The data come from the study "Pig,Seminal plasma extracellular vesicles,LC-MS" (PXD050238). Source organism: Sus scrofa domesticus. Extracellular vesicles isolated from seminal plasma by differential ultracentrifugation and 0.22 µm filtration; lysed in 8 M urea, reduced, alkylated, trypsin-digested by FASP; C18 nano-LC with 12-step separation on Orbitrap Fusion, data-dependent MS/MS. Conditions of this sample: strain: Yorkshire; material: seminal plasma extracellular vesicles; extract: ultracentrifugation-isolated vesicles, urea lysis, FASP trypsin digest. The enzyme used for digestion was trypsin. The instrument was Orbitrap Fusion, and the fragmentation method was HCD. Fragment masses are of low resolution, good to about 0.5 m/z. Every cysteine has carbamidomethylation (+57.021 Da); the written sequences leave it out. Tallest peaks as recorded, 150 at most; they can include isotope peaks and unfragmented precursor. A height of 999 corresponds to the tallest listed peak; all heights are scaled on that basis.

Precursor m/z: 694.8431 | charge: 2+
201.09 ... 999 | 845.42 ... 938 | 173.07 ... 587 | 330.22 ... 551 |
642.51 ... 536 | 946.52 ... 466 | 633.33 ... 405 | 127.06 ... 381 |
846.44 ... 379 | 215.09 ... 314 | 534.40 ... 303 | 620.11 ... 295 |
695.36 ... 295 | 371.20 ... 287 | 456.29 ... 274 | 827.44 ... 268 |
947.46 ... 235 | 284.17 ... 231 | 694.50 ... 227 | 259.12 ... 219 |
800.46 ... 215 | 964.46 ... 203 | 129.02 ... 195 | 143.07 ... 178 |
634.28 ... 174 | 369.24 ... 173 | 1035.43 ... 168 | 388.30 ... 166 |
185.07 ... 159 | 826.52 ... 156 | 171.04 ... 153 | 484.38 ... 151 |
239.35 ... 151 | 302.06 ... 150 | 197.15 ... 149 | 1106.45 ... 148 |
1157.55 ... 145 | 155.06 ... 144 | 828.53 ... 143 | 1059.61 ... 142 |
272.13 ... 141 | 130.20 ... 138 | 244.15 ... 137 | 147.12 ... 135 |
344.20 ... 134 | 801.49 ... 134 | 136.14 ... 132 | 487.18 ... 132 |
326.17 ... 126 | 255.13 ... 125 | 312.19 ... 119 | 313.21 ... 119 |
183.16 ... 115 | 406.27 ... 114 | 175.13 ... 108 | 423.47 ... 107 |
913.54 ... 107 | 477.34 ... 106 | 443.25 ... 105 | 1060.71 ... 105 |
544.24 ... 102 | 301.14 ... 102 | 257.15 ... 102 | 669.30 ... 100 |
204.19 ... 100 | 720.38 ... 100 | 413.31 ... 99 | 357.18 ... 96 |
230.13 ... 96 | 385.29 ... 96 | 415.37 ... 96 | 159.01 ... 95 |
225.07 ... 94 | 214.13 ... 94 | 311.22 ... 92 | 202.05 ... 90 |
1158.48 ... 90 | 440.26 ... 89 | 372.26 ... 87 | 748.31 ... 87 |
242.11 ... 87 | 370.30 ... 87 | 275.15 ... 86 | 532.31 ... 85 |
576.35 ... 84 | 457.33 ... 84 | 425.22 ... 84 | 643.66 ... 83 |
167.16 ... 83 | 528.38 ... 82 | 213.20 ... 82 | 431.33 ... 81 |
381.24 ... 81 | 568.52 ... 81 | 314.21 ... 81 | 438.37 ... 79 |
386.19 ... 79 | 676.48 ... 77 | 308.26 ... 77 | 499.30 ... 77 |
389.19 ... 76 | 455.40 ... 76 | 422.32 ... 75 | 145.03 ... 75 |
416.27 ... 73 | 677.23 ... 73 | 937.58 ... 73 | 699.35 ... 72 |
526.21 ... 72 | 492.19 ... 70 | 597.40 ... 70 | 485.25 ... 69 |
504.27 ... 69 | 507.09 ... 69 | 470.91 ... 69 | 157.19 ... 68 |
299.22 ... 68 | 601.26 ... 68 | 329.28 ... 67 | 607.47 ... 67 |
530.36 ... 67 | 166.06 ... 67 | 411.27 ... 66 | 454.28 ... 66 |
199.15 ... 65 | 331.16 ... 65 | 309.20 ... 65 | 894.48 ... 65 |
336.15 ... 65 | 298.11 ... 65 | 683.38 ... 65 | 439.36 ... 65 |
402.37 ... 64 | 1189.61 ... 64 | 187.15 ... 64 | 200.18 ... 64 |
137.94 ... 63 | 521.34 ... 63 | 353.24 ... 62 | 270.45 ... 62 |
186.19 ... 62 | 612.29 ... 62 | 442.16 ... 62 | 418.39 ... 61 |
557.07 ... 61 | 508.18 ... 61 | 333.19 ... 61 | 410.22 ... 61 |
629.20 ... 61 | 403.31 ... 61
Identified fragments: {"147.12": "y1", "173.07": "a2", "183.16": "b2-H2O", "201.09": "b2", "302.06": "a3", "312.19": "b3-H2O", "330.22": "b3", "406.27": "y3", "423.47": "y8^2", "425.22": "b4-H2O", "443.25": "b4", "477.34": "y4", "526.21": "b5-H2O", "530.36": "y10^2", "534.40": "y5", "544.24": "b5", "633.33": "y6", "634.28": "y6 iso1", "748.31": "y7", "827.44": "y8-H2O or a8", "845.42": "y8", "846.44": "y8 iso1", "894.48": "b9-H2O", "946.52": "y9", "947.46": "y9 iso1", "1059.61": "y10", "1060.71": "y10 iso1"}
Possible peptides: {"AEEITPDVGAQMK": "secure, 99%"}
PTMs: none
Theoretical neutral mass: 1387.6653 Da
Precursor error: +4.5 ppm
Residues the ladder does not order: A1-E2, Q11-M12